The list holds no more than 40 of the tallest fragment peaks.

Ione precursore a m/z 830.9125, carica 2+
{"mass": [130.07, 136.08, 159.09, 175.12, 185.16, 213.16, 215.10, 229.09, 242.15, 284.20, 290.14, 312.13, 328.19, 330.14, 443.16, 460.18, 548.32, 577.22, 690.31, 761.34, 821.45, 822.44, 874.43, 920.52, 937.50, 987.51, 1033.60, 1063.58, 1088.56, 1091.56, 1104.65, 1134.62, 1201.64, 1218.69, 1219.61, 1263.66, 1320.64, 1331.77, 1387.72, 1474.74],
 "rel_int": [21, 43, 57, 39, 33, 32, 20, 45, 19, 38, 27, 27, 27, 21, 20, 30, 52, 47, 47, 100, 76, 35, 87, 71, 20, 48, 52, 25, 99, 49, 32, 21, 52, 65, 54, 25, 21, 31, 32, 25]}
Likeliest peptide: WSGEITLLALGDDDR, 99%
Molecular formula: C72H113N19O26
Precursor mass error: +0.0 ppm
Share of listed intensity explained: 43%
Protein match: UBA/THIF-type NAD/FAD binding protein (Pden_0037, A1AY10)
Taxon: Paracoccus denitrificans
Neutral mass: 1659.810 Da
Residues whose order the peaks leave open: G3-E4, G11-D13
Assigned peaks: imm. W (159.09); y1 (175.12); internal-ALG (242.15); y2 (290.14); b4 (460.18); y5 (577.22); y6 (690.31); y7 (761.34); y8 (874.43); y9 (987.51); y10 (1088.56); y11 (1201.64); y13 (1387.72); y14 (1474.74)
Further peaks fit a co-eluting peptide: NNTLNALVSSVPYIR (2+), giving b2 (229.09); b3 (330.14); y4 (548.32); y7 (821.45); y8 (920.52); y9 (1033.60); y10 (1104.65); y11 (1218.69); y12 (1331.77)

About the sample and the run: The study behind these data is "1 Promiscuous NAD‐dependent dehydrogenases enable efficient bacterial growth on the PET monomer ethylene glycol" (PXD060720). This sample is of Paracoccus denitrificans SD1 origin. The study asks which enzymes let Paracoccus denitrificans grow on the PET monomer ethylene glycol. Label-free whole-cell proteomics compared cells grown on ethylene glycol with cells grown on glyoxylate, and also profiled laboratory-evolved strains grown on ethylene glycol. Sample conditions: material: cells. The peptides result from digestion with trypsin. These are HCD spectra acquired on Orbitrap Exploris 480.